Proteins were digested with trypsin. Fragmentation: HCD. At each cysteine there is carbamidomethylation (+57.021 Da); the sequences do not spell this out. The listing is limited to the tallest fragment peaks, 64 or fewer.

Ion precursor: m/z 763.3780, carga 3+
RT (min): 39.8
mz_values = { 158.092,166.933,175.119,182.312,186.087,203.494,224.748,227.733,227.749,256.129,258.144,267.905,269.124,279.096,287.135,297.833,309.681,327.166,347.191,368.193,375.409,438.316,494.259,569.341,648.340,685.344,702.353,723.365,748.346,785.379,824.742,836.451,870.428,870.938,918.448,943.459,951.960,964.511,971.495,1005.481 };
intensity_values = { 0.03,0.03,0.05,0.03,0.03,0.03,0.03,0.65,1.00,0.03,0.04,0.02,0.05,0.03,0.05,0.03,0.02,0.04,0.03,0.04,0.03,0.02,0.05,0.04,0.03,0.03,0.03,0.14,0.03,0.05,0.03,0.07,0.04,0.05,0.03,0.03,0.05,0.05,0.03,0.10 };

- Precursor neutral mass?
  M = (m/z − 1.00728) × 3 = 2287.112 Da.

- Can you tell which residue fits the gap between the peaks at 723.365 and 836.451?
  The spacing of 113.086 matches leucine or isoleucine (L/I), whose residue mass is 113.084.

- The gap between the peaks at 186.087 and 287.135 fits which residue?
  Observed 101.048, residue mass 101.048, matched to threonine (T).

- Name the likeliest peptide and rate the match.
  1) ANTVYGLGFGSEQQLTQFAEK [99%]

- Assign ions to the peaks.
  - 158.092: a2
- 186.087: b2
- 258.144: y2-H2O
- 269.124: b3-H2O
- 287.135: b3
- 347.191: y3
- 368.193: b4-H2O
- 494.259: y4
- 723.365: y6
- 785.379: y14++
- 836.451: y7
- 870.428: y16++
- 943.459: y17-NH3++
- 951.960: y17++
- 964.511: y8

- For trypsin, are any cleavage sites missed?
  Missed sites: 0.

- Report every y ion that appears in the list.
  y3, y4, y6, y7, y8, y14, y16 and y17.

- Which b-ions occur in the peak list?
  b2 and b3.